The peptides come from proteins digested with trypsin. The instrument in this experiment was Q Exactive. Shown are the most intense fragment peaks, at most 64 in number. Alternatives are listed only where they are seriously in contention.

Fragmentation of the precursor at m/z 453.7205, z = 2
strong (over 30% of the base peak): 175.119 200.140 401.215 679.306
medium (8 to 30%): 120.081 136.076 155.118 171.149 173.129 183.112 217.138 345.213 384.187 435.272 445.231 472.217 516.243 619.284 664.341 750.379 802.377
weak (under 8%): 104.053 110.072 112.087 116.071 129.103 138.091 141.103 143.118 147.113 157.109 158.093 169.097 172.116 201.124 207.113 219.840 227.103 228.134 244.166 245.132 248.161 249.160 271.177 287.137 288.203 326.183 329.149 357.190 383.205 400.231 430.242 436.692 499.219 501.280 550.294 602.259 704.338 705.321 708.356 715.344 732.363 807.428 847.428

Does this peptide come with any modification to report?
The answer is no.

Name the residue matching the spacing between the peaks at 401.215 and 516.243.
With a residue mass of 115.027, aspartate (D) matches the gap of 115.028.

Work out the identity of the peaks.
175.119 y(1) +R, 401.215 y(3) +PE, 516.243 y(4) +D, 679.306 y(5) +Y, 228.134 b(2) +NL, 157.109 y(1)-H2O, 158.093 y(1)-NH3, 287.137 y(2)-NH3, 383.205 y(3)-H2O, 384.187 y(3)-NH3, 499.219 y(4)-NH3, 200.140 a(2), 227.103 internal PE, 112.087 Imm-R-NH3, 136.076 Imm-Y

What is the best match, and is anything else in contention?
NLYDPER
Reliability: 98%
Likely also present: RAEDFLR (2+, m/z 453.74): 288.203 y(2), 357.190 b(3), 435.272 y(3), 472.217 b(4), 619.284 b(5), 750.379 y(6)